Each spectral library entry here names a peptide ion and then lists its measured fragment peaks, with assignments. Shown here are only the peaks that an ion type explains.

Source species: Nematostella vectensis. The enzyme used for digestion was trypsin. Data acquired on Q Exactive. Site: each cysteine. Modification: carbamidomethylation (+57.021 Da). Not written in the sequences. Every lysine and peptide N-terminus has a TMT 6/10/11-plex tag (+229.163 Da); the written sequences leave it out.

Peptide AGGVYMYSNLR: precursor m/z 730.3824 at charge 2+
[104.053,13%] immonium M
[112.087,7%] immonium R-NH3
[136.075,52%] immonium Y
[158.091,14%] y1-NH3
[175.118,57%] y1
[230.169,100%] whole tag
[271.175,7%] y2-NH3
[273.211,19%] a1
[288.202,8%] y2
[301.206,17%] b1
[358.228,7%] b2
[385.218,7%] y3-NH3
[415.249,12%] b3
[486.322,12%] a4
[489.277,5%] y4
[514.317,25%] b4
[649.387,6%] a5
[652.337,5%] y5
[677.379,48%] b5
[780.426,5%] a6
[783.379,9%] y6
[808.419,43%] b6
[943.486,5%] a7
[946.441,12%] y7
[971.482,13%] b7
[1040.504,5%] b8-H2O
[1058.514,9%] b8
[1102.529,5%] y9
[1159.552,27%] y10
[1172.556,15%] b9
P(correct): 0.99